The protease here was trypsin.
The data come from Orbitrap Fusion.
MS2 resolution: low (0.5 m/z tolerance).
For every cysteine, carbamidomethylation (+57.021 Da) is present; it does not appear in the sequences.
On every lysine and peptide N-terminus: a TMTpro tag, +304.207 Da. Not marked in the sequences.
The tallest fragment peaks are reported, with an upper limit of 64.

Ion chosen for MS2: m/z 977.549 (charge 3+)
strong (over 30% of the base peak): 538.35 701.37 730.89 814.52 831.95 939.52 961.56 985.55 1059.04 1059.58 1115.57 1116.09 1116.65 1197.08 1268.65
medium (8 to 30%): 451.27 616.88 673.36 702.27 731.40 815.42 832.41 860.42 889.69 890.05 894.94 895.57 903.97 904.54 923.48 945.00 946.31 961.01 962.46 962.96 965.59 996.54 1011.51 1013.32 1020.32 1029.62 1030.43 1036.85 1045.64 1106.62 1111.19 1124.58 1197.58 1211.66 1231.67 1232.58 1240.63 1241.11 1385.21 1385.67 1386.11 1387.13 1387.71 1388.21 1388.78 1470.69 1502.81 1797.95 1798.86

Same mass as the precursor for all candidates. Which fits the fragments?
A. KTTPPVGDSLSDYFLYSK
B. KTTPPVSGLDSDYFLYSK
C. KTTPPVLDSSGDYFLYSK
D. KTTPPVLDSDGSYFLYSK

Select D (KTTPPVLDSDGSYFLYSK). The b and y ion matches total 18 for A, 18 for B, 21 for C and 25 for D.

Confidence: 0.99
Ion assignments: 451.27 y1, 538.35 y2, 616.88 b6(2+), 673.36 b7(2+), 701.37 y3, 702.27 y3 M+1, 730.89 b8(2+), 814.52 y4, 815.42 y4 M+1, 831.95 b10(2+), 860.42 b11(2+), 894.94 b12-H2O(2+), 903.97 b12(2+), 939.52 b3, 961.56 y5, 962.46 y5 M+1, 985.55 b13(2+), 996.54 y15(2+), 1059.04 b14(2+), 1106.62 y6-H2O or b15-H2O(2+), 1115.57 b15(2+), 1124.58 y6, 1197.08 b16(2+), 1211.66 y7, 1231.67 b17-H2O(2+), 1241.11 b17(2+), 1268.65 y8, 1470.69 y10, 1797.95 y13, 1798.86 y13 M+1